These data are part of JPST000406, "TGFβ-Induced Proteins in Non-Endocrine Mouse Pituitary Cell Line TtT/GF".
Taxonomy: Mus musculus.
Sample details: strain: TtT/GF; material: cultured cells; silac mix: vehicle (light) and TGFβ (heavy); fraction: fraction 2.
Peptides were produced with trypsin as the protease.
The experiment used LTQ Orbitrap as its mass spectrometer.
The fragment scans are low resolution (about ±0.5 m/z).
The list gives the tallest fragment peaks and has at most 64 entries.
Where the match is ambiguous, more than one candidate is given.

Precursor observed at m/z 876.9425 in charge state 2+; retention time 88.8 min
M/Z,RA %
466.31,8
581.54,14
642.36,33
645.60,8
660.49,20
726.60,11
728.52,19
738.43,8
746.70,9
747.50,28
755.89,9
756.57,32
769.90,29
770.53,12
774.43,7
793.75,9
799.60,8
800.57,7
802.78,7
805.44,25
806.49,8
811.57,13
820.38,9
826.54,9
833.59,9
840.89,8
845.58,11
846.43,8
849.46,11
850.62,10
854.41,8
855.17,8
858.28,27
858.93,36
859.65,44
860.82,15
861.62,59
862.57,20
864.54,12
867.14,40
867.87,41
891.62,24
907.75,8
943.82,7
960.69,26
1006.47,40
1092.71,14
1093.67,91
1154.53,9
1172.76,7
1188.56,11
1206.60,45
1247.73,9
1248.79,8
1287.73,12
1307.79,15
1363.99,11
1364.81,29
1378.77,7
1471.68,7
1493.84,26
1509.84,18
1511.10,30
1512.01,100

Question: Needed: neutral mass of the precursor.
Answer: 1751.870 Da, obtained as 2 × (m/z − 1.00728).

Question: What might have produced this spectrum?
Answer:
1) IQFGTLSDYFDALEK(+6.02), probability 0.99

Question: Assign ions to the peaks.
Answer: 466.31 y4; 581.54 y5; 728.52 y6; 891.62 y7; 1006.47 y8; 1093.67 y9; 1206.60 y10; 1307.79 y11; 1364.81 y12; 1512.01 y13; 756.57 y13++; 660.49 b6; 747.50 b7; 1172.76 b10; 1287.73 b11; 1471.68 b13; 645.60 y11-H2O++; 1493.84 y13-H2O; 845.58 b8-NH3; 867.87 prec-H2O++; 846.43 b8-NH3 isotope

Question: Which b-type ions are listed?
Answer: b6, b7, b10, b11 and b13.

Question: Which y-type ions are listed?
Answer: y4, y5, y6, y7, y8, y9, y10, y11, y12 and y13.

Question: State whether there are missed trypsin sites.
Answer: Missed cleavages: none.

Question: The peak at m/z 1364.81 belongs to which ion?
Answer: Ion y12 is the peak at m/z 1364.81: the last 12 residues (GTLSDYFDALEK), charge 1+.